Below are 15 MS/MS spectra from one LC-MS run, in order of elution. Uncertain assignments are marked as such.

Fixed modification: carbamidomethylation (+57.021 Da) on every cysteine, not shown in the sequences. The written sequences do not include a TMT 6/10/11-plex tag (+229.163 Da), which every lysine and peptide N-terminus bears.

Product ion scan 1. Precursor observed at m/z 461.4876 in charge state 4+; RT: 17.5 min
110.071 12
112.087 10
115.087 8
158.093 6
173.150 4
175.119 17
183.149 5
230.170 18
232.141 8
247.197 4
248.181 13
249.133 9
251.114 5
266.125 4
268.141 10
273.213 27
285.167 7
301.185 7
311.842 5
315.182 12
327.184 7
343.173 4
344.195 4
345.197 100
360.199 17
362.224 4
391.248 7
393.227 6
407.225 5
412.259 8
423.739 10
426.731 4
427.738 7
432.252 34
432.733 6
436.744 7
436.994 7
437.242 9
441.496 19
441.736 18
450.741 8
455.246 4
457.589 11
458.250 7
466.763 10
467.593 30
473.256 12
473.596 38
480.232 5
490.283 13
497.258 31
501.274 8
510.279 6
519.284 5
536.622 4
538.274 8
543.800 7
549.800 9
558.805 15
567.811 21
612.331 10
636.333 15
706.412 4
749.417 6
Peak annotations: 175.119 y1, 232.141 y2, 360.199 y3, 497.258 y4, 249.133 y4++, 327.184 y5++, 432.252 y7++, 345.197 b1, 473.256 b2, 315.182 b3++, 407.225 b5++, 158.093 y1-NH3, 343.173 y3-NH3, 480.232 y4-NH3, 636.333 y5-NH3, 749.417 y6-NH3, 423.739 y7-NH3++, 466.763 y8-H3PO4++, 510.279 y9-H3PO4++, 558.805 y10-H3PO4++, 455.246 b2-H2O, 612.331 b3-NH3, 441.736 b6-H3PO4++, 436.994 precursor-H3PO4++++, 266.125 int(HQ), 285.167 int(QR), 110.071 imm(H), 112.087 imm(R-NH3), 230.170 tag ion, 437.242 precursor-H3PO4++++ isotope
Interpretation: DQRPSS(ph)PIRHQGR, firm, 98%

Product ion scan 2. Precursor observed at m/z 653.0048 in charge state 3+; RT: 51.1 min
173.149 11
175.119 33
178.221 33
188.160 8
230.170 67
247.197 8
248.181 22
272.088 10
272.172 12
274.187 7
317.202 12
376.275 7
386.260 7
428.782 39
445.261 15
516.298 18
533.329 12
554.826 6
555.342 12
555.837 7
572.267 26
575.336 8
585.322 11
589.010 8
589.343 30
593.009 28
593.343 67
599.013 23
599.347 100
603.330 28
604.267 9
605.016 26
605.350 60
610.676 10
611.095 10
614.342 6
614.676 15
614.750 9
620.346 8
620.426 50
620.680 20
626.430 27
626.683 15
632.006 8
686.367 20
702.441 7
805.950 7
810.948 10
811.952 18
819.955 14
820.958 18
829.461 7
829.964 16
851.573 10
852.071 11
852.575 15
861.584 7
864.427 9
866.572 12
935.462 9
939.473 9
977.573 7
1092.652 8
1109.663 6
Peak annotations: 175.119 y1, 274.187 y2, 428.782 y5++, 317.202 b1, 445.261 b3, 516.298 b4, 603.330 b5, 1109.663 y8-H3PO4, 585.322 b5-H2O, 686.367 b6-CH4SO, 575.336 a5, 620.346 precursor-H3PO4+++, 230.170 tag ion
Interpretation: SGAASM(ox)PSS(ph)PKQVR, fair, 80% or SGAASM(ox)PS(ph)SPKQVR, speculative, 15%

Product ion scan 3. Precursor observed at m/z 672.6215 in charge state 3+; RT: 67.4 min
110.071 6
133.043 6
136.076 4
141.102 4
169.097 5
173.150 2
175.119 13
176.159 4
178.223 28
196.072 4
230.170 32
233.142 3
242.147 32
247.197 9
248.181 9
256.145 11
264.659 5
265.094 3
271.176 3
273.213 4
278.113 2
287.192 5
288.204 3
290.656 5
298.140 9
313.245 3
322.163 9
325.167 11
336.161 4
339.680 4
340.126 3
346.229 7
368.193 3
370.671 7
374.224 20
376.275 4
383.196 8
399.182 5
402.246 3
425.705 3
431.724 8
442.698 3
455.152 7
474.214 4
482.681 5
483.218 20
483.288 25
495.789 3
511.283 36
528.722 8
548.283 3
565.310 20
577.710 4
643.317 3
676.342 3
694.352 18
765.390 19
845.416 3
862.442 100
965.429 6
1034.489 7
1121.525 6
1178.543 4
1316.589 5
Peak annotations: 175.119 y1, 288.204 y2, 402.246 y3, 565.310 y4, 694.352 y5, 765.390 y6, 383.196 y6++, 862.442 y7, 431.724 y7++, 1034.489 y9, 1121.525 y10, 1178.543 y11, 287.192 b1, 374.224 b2, 511.283 b3, 256.145 b3++, 336.161 b4++, 577.710 b9++, 271.176 y2-NH3, 548.283 y4-NH3, 676.342 y5-H2O, 845.416 y7-NH3, 370.671 b5-H3PO4++, 399.182 b6-H3PO4++, 442.698 b7-H3PO4++, 482.681 b7-H2O++, 528.722 b9-H3PO4++, 346.229 a2, 483.288 a3, 141.102 int(PA-CO), 169.097 int(PA), 278.113 int(YN), 298.140 int(PAE), 110.071 imm(H), 133.043 imm(C(cam)), 136.076 imm(Y), 230.170 tag ion
Interpretation: GSHCS(ph)GSGDPAEYNLR, firm, 99%

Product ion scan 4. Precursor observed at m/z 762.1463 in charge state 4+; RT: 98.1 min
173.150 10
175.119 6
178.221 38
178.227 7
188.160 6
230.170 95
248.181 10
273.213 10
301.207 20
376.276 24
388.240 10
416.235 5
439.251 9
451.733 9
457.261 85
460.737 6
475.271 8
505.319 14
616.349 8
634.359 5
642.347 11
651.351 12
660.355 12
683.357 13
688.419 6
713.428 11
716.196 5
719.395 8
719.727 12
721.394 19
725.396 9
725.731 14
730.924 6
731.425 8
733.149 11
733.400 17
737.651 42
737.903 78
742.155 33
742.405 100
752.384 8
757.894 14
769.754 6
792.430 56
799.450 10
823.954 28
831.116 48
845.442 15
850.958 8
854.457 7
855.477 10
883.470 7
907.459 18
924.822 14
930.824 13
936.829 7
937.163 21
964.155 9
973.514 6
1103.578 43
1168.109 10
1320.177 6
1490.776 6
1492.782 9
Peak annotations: 376.276 y1, 505.319 y2, 634.359 y3, 721.394 y4, 792.430 y5, 907.459 y6, 1103.578 y8, 730.924 y9++, 823.954 y11++, 769.754 y15+++, 301.207 b1, 388.240 b2, 475.271 b3, 616.349 y3-H2O, 457.261 b3-H2O, 651.351 b9-H3PO4++, 273.213 a1, 737.651 precursor-H3PO4++++, 757.894 precursor-NH3++++, 230.170 tag ion, 731.425 y9++ isotope, 737.903 precursor-H3PO4++++ isotope
Interpretation: ASSPS(ph)GKMDGEKPVDASEEK, tentative, 55% or ASS(ph)PSGKMDGEKPVDASEEK, tentative, 40%

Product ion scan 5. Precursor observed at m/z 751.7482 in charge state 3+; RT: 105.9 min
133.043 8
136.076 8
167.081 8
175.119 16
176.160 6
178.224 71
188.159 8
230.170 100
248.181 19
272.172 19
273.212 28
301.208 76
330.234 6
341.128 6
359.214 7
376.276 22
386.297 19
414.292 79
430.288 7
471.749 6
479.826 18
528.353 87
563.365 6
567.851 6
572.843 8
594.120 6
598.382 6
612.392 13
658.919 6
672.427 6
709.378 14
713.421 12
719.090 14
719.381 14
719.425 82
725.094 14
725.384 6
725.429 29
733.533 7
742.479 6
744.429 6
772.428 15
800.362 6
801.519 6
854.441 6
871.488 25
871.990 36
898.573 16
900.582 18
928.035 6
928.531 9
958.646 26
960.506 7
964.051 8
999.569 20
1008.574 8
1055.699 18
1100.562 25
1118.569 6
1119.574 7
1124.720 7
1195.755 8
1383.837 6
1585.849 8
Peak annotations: 376.276 y1, 733.533 y2, 958.646 y4, 479.826 y4++, 1055.699 y5, 528.353 y5++, 301.208 b1, 414.292 b2, 612.392 b4, 772.428 b5, 960.506 b7, 1124.720 y6-H3PO4, 1195.755 y7-H3PO4, 598.382 y7-H3PO4++, 1383.837 y9-H3PO4, 871.488 y12-H3PO4++, 928.035 y13-H3PO4++, 1100.562 b9-H3PO4, 273.212 a1, 386.297 a2, 744.429 a5, 719.090 precursor-H3PO4+++, 133.043 imm(C(cam)), 230.170 tag ion, 871.990 y12-H3PO4++ isotope, 928.531 y13-H3PO4++ isotope
Interpretation: ALPTCTSAS(ph)PPQKK, firm, 98%

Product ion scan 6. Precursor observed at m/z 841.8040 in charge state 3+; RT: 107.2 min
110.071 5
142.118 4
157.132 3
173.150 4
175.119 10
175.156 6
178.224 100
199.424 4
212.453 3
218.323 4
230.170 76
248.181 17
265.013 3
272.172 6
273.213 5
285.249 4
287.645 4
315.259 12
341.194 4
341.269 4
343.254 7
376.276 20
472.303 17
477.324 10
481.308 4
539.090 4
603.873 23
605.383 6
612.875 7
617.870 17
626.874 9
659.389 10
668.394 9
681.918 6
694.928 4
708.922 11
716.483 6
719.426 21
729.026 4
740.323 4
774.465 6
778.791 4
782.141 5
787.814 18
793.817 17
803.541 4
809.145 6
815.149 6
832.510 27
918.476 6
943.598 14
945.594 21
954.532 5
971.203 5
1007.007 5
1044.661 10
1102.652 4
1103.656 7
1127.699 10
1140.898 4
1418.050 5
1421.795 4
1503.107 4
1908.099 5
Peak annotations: 376.276 y1, 477.324 y2, 605.383 y3, 719.426 y4, 832.510 y5, 945.594 y6, 1044.661 y7, 343.254 b1, 1127.699 y8-CH4SO, 943.598 b5-H3PO4, 472.303 b5-H3PO4++, 617.870 b8-H3PO4++, 315.259 a1, 809.145 precursor-H3PO4+++, 110.071 imm(H), 230.170 tag ion
Interpretation: ISSKS(ph)PGHM(ox)VILNQTK, fair, 70% or IS(ph)SKSPGHM(ox)VILNQTK, speculative, 15% or ISS(ph)KSPGHM(ox)VILNQTK, speculative, 10%

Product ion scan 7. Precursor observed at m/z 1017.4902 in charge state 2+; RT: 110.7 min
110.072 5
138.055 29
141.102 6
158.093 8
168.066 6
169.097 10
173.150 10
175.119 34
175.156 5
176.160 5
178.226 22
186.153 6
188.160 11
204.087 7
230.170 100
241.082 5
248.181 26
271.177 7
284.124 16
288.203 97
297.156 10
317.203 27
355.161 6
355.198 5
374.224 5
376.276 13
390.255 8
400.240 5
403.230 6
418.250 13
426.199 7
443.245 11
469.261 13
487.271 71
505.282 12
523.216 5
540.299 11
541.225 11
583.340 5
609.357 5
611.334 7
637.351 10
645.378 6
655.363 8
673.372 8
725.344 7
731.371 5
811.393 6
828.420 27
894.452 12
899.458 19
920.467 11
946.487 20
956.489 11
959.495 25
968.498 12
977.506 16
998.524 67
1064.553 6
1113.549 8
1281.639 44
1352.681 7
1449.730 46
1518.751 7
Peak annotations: 175.119 y1, 288.203 y2, 403.230 y3, 731.371 y6, 828.420 y7, 899.458 y8, 998.524 y9, 1113.549 y10, 1281.639 y12, 1352.681 y13, 1449.730 y14, 317.203 b1, 418.250 b2, 158.093 y1-NH3, 271.177 y2-NH3, 811.393 y7-NH3, 1518.751 y15-H3PO4, 400.240 b2-H2O, 487.271 b3-H3PO4, 655.363 b5-H3PO4, 390.255 a2, 968.498 precursor-H3PO4++, 141.102 int(PA-CO), 169.097 int(PA), 284.124 int(PAD), 297.156 int(PAQ), 355.161 int(APAD), 426.199 int(PAQE), 541.225 int(PAQED), 230.170 tag ion
Interpretation: STS(ph)PAPADVAPAQEDLR, firm, 99%

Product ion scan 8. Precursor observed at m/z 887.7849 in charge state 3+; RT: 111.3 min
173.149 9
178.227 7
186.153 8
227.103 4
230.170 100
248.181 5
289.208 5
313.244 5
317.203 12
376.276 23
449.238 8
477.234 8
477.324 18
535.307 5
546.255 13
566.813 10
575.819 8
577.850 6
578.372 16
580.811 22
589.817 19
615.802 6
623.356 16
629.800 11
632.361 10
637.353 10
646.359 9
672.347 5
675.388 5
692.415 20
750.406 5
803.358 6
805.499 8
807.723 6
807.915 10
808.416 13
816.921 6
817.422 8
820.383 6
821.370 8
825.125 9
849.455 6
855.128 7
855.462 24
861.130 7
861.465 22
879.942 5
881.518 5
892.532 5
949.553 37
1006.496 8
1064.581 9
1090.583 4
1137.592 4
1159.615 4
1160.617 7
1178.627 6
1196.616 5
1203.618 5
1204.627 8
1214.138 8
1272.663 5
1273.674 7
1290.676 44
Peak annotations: 376.276 y1, 477.324 y2, 578.372 y3, 692.415 y4, 805.499 y5, 892.532 y6, 949.553 y7, 1064.581 y8, 1290.676 y10, 317.203 b1, 477.234 b2, 629.800 b6++, 675.388 y4-NH3, 1272.663 y10-H2O, 546.255 b3-H3PO4, 803.358 b5-H3PO4, 1160.617 b6-H3PO4, 580.811 b6-H3PO4++, 637.353 b7-H3PO4++, 750.406 b9-H3PO4++, 807.915 b10-H3PO4++, 879.942 b12-H3PO4++, 289.208 a1, 449.238 a2, 855.128 precursor-H3PO4+++, 227.103 int(PE), 230.170 tag ion, 808.416 b10-H3PO4++ isotope, 1273.674 y10-H2O isotope
Interpretation: SCS(ph)QEKIPEDGSLNTTK, firm, 99%

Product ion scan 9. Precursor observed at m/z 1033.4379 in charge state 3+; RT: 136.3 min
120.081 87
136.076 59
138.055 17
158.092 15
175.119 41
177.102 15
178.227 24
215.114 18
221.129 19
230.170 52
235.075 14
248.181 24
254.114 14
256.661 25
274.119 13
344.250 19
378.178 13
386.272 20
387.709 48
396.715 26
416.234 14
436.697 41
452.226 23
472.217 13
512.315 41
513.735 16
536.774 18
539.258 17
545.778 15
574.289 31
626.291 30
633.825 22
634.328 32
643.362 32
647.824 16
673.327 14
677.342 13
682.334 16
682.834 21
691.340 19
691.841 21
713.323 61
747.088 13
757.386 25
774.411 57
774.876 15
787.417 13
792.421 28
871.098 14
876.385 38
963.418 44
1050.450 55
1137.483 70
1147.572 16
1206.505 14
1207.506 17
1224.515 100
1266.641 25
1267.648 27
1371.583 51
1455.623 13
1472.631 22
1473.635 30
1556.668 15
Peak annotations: 175.119 y1, 452.226 y4, 539.258 y5, 626.291 y6, 713.323 y7, 876.385 y8, 963.418 y9, 1050.450 y10, 1137.483 y11, 1224.515 y12, 1371.583 y13, 1472.631 y14, 386.272 b1, 436.697 b5++, 472.217 b6++, 158.092 y1-NH3, 215.114 y2-NH3, 378.178 y3-NH3, 1206.505 y12-H2O, 512.315 b3-H3PO4, 256.661 b3-H3PO4++, 774.411 b5-H3PO4, 387.709 b5-H3PO4++, 513.735 b7-H2O++, 545.778 b9-H3PO4++, 1147.572 b10-H3PO4, 574.289 b10-H3PO4++, 647.824 b11-H3PO4++, 691.340 b12-H3PO4++, 235.075 int(SM(ox)), 120.081 imm(F), 136.076 imm(Y), 230.170 tag ion, 691.841 b12-H3PO4++ isotope, 1207.506 y12-H2O isotope, 1473.635 y14 isotope
Interpretation: RGS(ph)FDATGSGFSM(ox)TFSSSSYSSSGYGR, firm, 99%

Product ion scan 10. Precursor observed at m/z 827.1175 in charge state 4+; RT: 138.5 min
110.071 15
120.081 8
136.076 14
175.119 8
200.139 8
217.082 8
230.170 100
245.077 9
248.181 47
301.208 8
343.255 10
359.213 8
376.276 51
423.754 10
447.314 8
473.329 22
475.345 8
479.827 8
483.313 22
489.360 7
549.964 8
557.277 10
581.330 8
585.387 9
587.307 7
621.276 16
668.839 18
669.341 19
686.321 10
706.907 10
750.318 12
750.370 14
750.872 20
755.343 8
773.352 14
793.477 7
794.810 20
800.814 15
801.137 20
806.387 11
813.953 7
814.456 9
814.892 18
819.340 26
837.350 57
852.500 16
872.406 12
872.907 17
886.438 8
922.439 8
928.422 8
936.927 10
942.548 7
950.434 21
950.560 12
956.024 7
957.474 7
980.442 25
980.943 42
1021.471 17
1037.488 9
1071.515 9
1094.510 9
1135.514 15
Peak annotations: 376.276 y1, 447.314 y2, 423.754 y5++, 359.213 b1, 621.276 b3, 750.318 b4, 837.350 b5, 950.434 b6, 1021.471 b7, 1135.514 b8, 587.307 y8-H3PO4++, 668.839 y9-H3PO4++, 750.370 y10-H3PO4++, 814.892 y11-H3PO4++, 872.406 y12-H3PO4++, 936.927 y13-H3PO4++, 980.442 y14-H3PO4++, 557.277 b3-CH4SO, 686.321 b4-CH4SO, 773.352 b5-CH4SO, 819.340 b5-H2O, 886.438 b6-CH4SO, 957.474 b7-CH4SO, 1071.515 b8-CH4SO, 922.439 a6, 136.076 imm(Y), 230.170 tag ion, 669.341 y9-H3PO4++ isotope, 750.872 y10-H3PO4++ isotope, 872.907 y12-H3PO4++ isotope, 980.943 y14-H3PO4++ isotope
Interpretation: EM(ox)DESLANLSEDEYYS(ph)EEERNAK, firm, 99%

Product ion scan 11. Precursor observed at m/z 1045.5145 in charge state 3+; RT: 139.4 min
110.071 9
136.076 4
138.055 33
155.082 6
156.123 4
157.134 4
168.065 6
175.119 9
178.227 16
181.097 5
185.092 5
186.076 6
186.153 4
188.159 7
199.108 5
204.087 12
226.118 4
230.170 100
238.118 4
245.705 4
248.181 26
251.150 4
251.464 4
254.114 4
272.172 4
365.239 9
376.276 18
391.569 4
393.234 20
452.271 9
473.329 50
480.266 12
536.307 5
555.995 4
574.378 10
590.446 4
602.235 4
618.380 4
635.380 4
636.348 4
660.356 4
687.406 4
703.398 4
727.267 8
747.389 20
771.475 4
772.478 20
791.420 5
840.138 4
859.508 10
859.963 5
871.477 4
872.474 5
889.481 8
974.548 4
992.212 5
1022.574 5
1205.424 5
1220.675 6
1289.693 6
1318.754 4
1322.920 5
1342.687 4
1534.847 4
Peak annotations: 376.276 y1, 473.329 y2, 574.378 y3, 772.478 y5, 859.508 y6, 1022.574 y7, 1220.675 y9, 393.234 b1, 480.266 b2, 1289.693 y10-H3PO4, 660.356 b4-H2O, 747.389 b5-H2O, 365.239 a1, 452.271 a2, 618.380 int(PKY), 727.267 int(PTS(ph)PTY), 136.076 imm(Y), 230.170 tag ion
Interpretation: YSPTSPKYS(ph)PTS(ph)PTYSPTTPK, speculative, 35% or YSPTS(ph)PKYSPTS(ph)PTYSPTTPK, speculative, 30% or YSPTSPKY(ph)SPTS(ph)PTYSPTTPK, speculative, 10% or YSPT(ph)SPKYSPTS(ph)PTYSPTTPK, speculative, 5% or other, speculative, 20%

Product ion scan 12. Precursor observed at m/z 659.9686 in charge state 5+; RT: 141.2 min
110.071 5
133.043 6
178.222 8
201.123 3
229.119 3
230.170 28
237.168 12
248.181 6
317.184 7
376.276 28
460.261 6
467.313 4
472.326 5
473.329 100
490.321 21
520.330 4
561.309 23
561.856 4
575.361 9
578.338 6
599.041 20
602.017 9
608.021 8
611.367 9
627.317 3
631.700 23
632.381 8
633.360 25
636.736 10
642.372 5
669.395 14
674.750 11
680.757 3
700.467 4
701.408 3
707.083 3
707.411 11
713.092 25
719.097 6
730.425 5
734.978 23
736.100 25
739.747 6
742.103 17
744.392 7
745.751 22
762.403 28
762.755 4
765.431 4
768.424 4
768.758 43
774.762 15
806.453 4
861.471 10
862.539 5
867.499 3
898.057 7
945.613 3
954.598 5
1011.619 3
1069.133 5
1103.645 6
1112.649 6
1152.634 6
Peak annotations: 376.276 y1, 473.329 y2, 237.168 y2++, 633.360 y3, 317.184 y3++, 762.403 y4, 861.471 y5, 945.613 b5, 700.467 b7++, 467.313 b7+++, 608.021 b11+++, 631.700 b12+++, 669.395 b13+++, 707.411 b14+++, 745.751 b15+++, 774.762 b16+++, 744.392 y4-H2O, 734.978 b8-H3PO4++, 867.499 b10-NH3++, 862.539 b11-H3PO4++, 898.057 b12-H3PO4++, 954.598 b13-H3PO4++, 1011.619 b14-H3PO4++, 1069.133 b15-H3PO4++, 1112.649 b16-H3PO4++, 1152.634 b16-H2O++, 201.123 int(SL), 229.119 int(VE), 133.043 imm(C(cam)), 230.170 tag ion
Interpretation: VKATSPKS(ph)PSAALNDSLVECPK, good, 95%

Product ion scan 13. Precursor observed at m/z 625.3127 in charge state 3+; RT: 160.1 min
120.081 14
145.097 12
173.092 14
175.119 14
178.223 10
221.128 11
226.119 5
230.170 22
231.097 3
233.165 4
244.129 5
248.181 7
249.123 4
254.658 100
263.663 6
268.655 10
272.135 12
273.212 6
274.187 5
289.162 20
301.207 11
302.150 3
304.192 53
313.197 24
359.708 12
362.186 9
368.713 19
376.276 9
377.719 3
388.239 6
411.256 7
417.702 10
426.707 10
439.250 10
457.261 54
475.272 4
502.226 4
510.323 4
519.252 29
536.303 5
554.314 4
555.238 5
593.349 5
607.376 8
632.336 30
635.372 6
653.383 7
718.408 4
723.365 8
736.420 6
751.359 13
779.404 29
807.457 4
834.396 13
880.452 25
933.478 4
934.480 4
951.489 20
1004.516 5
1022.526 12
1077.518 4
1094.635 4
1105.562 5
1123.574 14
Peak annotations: 175.119 y1, 289.162 y2, 519.252 y4, 632.336 y5, 779.404 y6, 880.452 y7, 951.489 y8, 1022.526 y9, 1123.574 y10, 301.207 b1, 388.239 b2, 555.238 b3, 751.359 b5, 272.135 y2-NH3, 502.226 y4-NH3, 933.478 y8-H2O, 1004.516 y9-H2O, 1105.562 y10-H2O, 457.261 b3-H3PO4, 554.314 b4-H3PO4, 653.383 b5-H3PO4, 834.396 b6-H2O, 1077.518 b9-H2O, 273.212 a1, 723.365 a5, 145.097 int(TA-CO), 173.092 int(TA), 221.128 int(TF-CO), 226.119 int(TAA-H2O), 231.097 int(TE), 244.129 int(TAA), 249.123 int(TF), 120.081 imm(F), 230.170 tag ion, 934.480 y8-H2O isotope
Interpretation: ASS(ph)PVTAATFITENR, firm, 98%

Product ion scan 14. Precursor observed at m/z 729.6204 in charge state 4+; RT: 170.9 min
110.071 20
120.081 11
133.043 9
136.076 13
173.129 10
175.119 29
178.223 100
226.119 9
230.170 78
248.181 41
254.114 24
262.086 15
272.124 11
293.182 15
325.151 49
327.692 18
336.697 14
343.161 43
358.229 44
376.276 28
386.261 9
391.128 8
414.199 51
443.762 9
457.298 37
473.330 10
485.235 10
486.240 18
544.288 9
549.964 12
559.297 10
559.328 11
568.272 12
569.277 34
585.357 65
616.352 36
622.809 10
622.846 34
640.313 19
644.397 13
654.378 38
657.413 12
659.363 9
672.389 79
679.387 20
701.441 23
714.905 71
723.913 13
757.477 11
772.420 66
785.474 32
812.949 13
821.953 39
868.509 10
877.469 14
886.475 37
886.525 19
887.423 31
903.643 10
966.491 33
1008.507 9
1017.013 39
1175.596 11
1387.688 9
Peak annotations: 175.119 y1, 640.313 y20++++, 358.229 b1, 457.298 b2, 585.357 b3, 672.389 b4, 785.474 b5, 886.525 b6, 1175.596 b8, 887.423 y8-H3PO4, 622.846 y9-H3PO4++, 679.387 y10-H3PO4++, 714.905 y11-H3PO4++, 772.420 y12-H3PO4++, 821.953 y13-H3PO4++, 886.475 y14-H3PO4++, 966.491 y15-H3PO4++, 1017.013 y16-H3PO4++, 654.378 b4-H2O, 868.509 b6-H2O, 644.397 a4, 757.477 a5, 262.086 int(TC), 391.128 int(TCE), 657.413 int(DALK), 133.043 imm(C(cam)), 230.170 tag ion
Interpretation: QVQSLTCEVDALKGTNES(ph)LER, good, 85% or QVQSLTCEVDALKGT(ph)NESLER, speculative, 15%

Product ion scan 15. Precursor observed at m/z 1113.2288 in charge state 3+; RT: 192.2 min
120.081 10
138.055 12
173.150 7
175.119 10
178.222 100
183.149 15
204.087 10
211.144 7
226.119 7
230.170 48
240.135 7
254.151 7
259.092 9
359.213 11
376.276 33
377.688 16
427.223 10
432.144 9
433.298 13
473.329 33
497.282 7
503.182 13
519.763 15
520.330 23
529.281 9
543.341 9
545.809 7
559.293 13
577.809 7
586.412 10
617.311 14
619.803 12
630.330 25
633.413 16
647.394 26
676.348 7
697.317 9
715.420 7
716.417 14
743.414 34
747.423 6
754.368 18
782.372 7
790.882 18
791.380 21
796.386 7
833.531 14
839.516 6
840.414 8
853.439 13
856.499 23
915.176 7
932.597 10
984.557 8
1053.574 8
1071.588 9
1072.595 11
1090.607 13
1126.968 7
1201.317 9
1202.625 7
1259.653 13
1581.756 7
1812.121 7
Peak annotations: 376.276 y1, 647.394 y4, 359.213 b1, 559.293 b3, 630.330 b4, 743.414 b5, 856.499 b6, 984.557 b7, 1071.588 b8, 1202.625 b9, 1259.653 b10, 716.417 y5-H3PO4, 796.386 y5-H2O, 529.281 y8-H3PO4++, 577.809 y9-H3PO4++, 1053.574 b8-H2O, 715.420 a5, 230.170 tag ion, 1072.595 b8 isotope
Interpretation: EAEALLQSMGLTTDSPIVPPPM(ox)S(ph)PSSK, firm, 99%

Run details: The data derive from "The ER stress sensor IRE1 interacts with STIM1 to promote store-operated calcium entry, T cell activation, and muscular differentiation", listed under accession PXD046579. Sampled organism(s): Mus musculus. Sample conditions: strain: mouse embryonic fibroblasts; material: cells; medium: 25 mM glucose medium; extract: Fe-NTA phosphopeptide enrichment; mixed genotypes: IRE1 knockout and IRE1 knockout with IRE1-HA re-expression. Digestion of the proteins employed trypsin. Fragment spectra were generated by HCD and measured on Orbitrap Fusion Lumos.